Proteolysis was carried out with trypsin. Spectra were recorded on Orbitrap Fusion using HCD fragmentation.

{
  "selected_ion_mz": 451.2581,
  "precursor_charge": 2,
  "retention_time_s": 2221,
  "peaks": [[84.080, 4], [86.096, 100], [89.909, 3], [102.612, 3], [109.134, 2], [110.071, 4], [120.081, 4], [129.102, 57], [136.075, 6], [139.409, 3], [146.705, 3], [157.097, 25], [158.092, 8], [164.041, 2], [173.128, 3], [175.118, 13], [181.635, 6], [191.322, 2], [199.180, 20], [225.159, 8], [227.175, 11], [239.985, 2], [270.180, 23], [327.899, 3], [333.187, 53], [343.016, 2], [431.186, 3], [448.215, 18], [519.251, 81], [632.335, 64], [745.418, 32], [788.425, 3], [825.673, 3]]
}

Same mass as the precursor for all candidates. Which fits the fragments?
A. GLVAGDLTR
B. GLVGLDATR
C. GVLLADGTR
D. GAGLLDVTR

C.

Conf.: 99%
Fragment ions:
ion	m/z
L/I immonium	86.096
y5	519.251
y6	632.335
a2	129.102
y3	333.187
y7	745.418
b2	157.097
b3	270.180
int LL-CO	199.180
y4	448.215
y1	175.118
int LL	227.175
y1-NH3	158.092
y4-NH3	431.186